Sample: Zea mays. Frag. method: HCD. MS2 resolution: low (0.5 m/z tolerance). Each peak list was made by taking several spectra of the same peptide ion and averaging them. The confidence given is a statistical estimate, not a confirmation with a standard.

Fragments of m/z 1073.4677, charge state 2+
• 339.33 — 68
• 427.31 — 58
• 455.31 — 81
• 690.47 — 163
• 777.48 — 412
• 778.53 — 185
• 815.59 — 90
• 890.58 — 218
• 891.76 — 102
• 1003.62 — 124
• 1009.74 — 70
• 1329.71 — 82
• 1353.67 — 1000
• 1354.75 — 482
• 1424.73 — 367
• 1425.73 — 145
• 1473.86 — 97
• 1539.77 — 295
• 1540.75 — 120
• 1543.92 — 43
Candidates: {"SYQDLDAPEDEVTVMDYR": 0.60}
Ion assignments: 890.58: b8+, 891.76: b8+ iso1, 1353.67: y11+, 1354.75: y11+ iso1, 1424.73: y12+, 1425.73: y12+ iso1, 1539.77: y13+, 1540.75: y13+ iso1